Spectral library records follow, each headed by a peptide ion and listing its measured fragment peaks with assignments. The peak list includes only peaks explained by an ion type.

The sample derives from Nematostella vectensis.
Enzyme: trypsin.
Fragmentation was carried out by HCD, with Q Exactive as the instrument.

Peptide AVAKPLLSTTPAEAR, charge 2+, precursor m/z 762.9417
129.112/2.53 = imm(R)
143.118/7.60 = a_2
171.113/16.01 = b_2
175.119/2.24 = y_1
183.149/2.49 = int PL-28
200.139/72.83 = int AK
211.144/6.51 = int PL
242.150/6.47 = b_3
246.156/10.90 = y_2
324.227/2.11 = int PLL
370.245/2.36 = b_4
543.286/6.03 = y_5
578.321/4.37 = y_11^2
580.378/1.05 = b_6
633.362/1.20 = y_12-18^2
642.369/7.74 = y_12^2
644.333/4.33 = y_6
677.887/2.12 = y_13^2
693.461/2.24 = b_7
745.384/6.66 = y_7
832.415/17.67 = y_8
945.495/10.62 = y_9
1058.580/4.63 = y_10
1155.636/100.00 = y_11
Est. probability: 99%

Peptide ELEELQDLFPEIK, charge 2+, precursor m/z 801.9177
120.081/4.93 = imm(F)
129.103/8.42 = y_1-18
130.086/5.06 = y_1-17
147.113/12.78 = y_1
199.107/1.62 = int PE-28
215.139/45.41 = a_2
225.124/25.85 = b_2-18
227.102/16.20 = int PE
231.098/1.60 = int EE-28
241.082/20.19 = int EE-18
242.150/4.73 = int LQ
243.134/24.13 = b_2
244.092/1.55 = int QD
259.092/36.38 = int EE
260.197/23.84 = y_2
340.187/9.64 = int PEI
354.166/23.33 = b_3-18
357.176/10.23 = int LQD
371.190/1.80 = int ELQ
371.231/1.87 = y_3-18
372.176/17.07 = b_3
374.170/1.63 = int FPE
389.240/2.35 = y_3
468.281/1.52 = y_4-18
483.209/17.93 = b_4-18
486.222/3.02 = int ELQD
486.292/100.00 = y_4
501.220/7.14 = b_4
586.307/1.51 = a_5
596.294/6.90 = b_5-18
614.310/2.06 = b_5
615.355/2.08 = y_5-18
633.361/22.23 = y_5
746.451/11.22 = y_6
839.379/2.46 = b_7-18
840.369/1.78 = b_7-17
857.393/1.74 = b_7
861.471/24.16 = y_7
971.517/4.62 = y_8-18
972.506/12.43 = y_8-17
989.529/23.78 = y_8
1102.610/14.86 = y_9
1231.659/10.63 = y_10
1360.700/9.06 = y_11
Est. probability: 99%

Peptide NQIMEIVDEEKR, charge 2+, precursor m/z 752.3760
175.120/28.12 = y_1
226.082/27.61 = b_2-17
242.148/4.07 = int QI
243.109/100.00 = b_2
243.133/5.33 = int EI
303.212/16.47 = y_2
339.167/5.28 = b_3-17
356.192/46.95 = b_3
561.298/15.01 = y_4
676.326/8.01 = y_5
775.390/16.17 = y_6
888.475/14.07 = y_7
1017.529/26.27 = y_8
1148.562/52.64 = y_9
1261.647/31.74 = y_10
Est. probability: 99%

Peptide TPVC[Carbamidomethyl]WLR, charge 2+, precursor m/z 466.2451
70.066/95.17 = imm(P)
72.081/40.92 = imm(V)
74.061/29.22 = a_1
86.097/1.85 = imm(L/I)
158.092/1.59 = y_1-17
159.092/1.06 = imm(W)
169.134/51.95 = int PV-28
171.113/41.67 = a_2
175.119/22.39 = y_1
181.097/1.42 = b_2-18
197.129/22.31 = int PV
199.108/24.45 = b_2
260.106/1.98 = int VC[Carbamidomethyl]
271.175/1.49 = y_2-17
280.165/4.80 = b_3-18
288.202/7.49 = y_2
298.176/7.52 = b_3
317.658/2.17 = y_4^2
319.121/2.66 = int C[Carbamidomethyl]W-28
347.116/1.73 = int C[Carbamidomethyl]W
357.159/4.67 = int PVC[Carbamidomethyl]
367.192/2.15 = y_5^2
415.721/100.00 = y_6^2
474.282/25.02 = y_3
634.313/76.22 = y_4
733.381/38.21 = y_5
830.436/9.74 = y_6
Est. probability: 99%

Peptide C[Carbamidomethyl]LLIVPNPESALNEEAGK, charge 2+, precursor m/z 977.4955
147.113/4.37 = y_1
186.124/4.16 = y_2-18
246.127/24.82 = a_2
274.122/42.67 = b_2
340.261/4.05 = int LLI
387.206/100.00 = b_3
472.294/10.19 = a_4
500.291/37.30 = b_4
571.362/4.65 = a_5
599.360/9.52 = b_5
647.296/5.60 = y_6
760.384/9.73 = y_7
832.437/4.56 = y_16-17^2
1144.541/20.81 = y_11
1338.628/5.36 = y_13-17
1355.643/90.58 = y_13
1454.718/23.24 = y_14
Est. probability: 90%